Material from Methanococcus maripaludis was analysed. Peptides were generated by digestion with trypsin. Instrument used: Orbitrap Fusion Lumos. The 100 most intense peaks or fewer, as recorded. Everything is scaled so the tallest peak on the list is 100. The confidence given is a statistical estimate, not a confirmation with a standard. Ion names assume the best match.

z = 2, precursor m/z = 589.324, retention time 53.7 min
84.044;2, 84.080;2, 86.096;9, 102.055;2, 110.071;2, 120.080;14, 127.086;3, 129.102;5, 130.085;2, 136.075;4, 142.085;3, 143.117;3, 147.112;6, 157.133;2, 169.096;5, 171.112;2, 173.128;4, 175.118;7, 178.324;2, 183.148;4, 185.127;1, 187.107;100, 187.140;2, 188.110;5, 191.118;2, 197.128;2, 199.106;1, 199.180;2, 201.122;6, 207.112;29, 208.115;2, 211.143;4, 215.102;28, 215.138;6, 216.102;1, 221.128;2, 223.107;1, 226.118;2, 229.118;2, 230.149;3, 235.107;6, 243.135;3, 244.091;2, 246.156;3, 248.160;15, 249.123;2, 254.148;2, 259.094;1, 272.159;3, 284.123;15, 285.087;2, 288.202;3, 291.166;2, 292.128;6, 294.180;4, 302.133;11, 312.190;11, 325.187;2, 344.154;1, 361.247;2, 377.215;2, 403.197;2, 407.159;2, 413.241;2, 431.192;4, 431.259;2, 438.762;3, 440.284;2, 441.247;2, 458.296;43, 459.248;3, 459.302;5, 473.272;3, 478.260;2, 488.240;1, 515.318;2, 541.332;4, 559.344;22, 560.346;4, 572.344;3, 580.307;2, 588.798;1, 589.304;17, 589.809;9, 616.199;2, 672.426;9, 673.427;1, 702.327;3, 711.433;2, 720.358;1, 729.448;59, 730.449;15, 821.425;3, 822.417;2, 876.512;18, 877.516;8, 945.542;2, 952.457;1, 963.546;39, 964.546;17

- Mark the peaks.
  - y1, 147.112
- y2, 248.160
- y3, 361.247
- y4, 458.296
- y5, 559.344
- y6, 672.426
- y7, 729.448
- y8, 876.512
- y8^2+, 438.762
- y9, 963.546
- b2, 215.102
- b3, 302.133
- b7, 720.358
- y1-H2O, 129.102
- y1-NH3, 130.085
- y2-H2O, 230.149
- y4-H2O, 440.284
- y5-H2O, 541.332
- y7-H2O, 711.433
- y9-H2O, 945.542
- y9-H2O^2+, 473.272
- b3-H2O, 284.123
- b4-H2O, 431.192
- a2, 187.107
- internal GI-CO, 143.117
- internal GI, 171.112
- internal PI-CO, 183.148
- internal IT-H2O, 197.128
- internal TP, 199.106
- internal SF-CO, 207.112
- internal PI, 211.143
- internal IT, 215.138
- internal SF, 235.107
- internal GIT-H2O, 254.148
- internal GIT, 272.159
- internal SFG, 292.128
- internal ITP-H2O, 294.180
- internal ITP, 312.190
- internal TPIT, 413.241
- imm(K-NH3), 84.080
- imm(L/I), 86.096
- imm(F), 120.080
- a2 isotope, 188.110
- internal SF-CO isotope, 208.115
- y4 isotope, 459.302
- y5 isotope, 560.346
- y6 isotope, 673.427
- y7 isotope, 730.449
- y8 isotope, 877.516
- y9 isotope, 964.546

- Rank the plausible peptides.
  1. DVSFGITPITK: 0.99

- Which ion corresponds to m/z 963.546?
  At m/z 963.546: y9, corresponding to the last 9 residues (SFGITPITK), charge 1+.

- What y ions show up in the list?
  y1, y2, y3, y4, y5, y6, y7, y8 and y9.

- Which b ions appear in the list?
  b2, b3 and b7.

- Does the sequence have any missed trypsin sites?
  None present.